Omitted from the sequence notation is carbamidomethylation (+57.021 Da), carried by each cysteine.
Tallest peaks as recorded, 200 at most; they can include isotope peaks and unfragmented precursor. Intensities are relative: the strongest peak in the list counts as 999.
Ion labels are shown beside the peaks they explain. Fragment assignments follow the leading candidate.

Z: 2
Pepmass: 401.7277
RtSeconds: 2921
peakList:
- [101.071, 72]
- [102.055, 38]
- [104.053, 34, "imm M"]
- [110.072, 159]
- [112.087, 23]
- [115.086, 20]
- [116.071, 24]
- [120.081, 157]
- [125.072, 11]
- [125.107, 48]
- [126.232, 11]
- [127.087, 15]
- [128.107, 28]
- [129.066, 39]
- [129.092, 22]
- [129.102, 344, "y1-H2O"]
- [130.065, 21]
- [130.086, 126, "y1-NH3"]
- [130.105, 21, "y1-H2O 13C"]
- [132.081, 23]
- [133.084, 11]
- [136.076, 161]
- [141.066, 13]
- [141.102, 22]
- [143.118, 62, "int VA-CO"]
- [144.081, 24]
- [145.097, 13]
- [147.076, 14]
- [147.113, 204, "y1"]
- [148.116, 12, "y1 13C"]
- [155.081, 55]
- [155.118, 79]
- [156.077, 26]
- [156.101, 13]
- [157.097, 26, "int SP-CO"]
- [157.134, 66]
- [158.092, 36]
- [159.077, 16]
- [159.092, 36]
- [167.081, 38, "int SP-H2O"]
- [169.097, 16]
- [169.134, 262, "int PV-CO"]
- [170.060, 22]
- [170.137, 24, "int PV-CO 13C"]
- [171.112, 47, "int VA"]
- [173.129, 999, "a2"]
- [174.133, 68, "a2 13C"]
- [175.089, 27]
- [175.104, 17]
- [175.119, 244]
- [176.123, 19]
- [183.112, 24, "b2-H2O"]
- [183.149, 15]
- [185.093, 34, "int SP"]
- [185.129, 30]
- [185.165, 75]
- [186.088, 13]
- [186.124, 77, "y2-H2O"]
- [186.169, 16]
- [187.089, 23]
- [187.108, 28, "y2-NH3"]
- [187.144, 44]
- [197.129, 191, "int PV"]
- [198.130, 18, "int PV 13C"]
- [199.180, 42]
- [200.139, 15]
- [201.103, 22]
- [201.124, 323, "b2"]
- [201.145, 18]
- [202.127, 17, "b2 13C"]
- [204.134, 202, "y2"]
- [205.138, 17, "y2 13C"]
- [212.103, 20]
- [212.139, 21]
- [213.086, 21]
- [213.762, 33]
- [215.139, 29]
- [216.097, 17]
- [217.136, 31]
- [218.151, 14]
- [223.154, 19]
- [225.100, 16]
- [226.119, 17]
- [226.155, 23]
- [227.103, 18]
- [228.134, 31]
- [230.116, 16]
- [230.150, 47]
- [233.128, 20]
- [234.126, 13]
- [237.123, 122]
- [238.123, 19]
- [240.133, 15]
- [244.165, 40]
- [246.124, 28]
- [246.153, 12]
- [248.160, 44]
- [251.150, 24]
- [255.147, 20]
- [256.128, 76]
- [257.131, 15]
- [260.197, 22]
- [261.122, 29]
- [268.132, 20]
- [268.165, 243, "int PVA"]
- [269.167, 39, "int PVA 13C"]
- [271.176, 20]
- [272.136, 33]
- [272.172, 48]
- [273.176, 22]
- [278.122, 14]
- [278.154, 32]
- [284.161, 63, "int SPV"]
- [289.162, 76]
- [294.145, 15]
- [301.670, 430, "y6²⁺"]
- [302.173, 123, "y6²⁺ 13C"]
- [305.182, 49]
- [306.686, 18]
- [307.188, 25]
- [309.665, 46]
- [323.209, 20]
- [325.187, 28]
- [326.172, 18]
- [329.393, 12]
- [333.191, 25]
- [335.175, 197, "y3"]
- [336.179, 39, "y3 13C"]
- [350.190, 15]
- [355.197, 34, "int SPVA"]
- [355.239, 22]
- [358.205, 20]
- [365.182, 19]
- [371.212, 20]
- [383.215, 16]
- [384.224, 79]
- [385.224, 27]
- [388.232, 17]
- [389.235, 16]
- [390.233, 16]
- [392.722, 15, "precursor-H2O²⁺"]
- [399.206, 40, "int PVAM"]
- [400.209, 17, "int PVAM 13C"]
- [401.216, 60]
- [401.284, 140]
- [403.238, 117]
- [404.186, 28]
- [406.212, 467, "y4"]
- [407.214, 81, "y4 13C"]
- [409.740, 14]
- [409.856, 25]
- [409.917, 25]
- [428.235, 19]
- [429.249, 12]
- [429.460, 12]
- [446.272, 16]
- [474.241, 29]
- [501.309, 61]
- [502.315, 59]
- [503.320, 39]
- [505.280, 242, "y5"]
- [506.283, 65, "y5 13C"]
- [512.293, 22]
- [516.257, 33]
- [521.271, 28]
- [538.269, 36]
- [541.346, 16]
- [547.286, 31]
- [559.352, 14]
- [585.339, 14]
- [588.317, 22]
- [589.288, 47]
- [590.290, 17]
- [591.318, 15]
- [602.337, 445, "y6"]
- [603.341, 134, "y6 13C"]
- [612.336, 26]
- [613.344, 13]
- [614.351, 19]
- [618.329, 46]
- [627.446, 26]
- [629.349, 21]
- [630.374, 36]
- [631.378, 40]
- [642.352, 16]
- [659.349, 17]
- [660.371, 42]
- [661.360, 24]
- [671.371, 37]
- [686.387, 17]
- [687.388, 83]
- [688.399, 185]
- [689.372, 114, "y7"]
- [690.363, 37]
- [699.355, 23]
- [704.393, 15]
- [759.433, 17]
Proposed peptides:
  LSPVAMGK, almost certain, 99%
Chemical formula: C35H63N9O10S
Share of listed intensity explained: 53%
Bonds covered: 7 of 7
Source protein: B box-type domain-containing protein (DPMN_063208, A0A9D4CA30)
Position in protein: 135-142
Observed mass: 801.441 Da

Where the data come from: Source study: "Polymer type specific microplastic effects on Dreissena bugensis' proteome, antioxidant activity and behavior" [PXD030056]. This sample is of Dreissena rostriformis bugensis origin. Recorded for this sample: material: digestive gland. Cleavage enzyme: trypsin. The spectra were recorded on Q Exactive HF-X.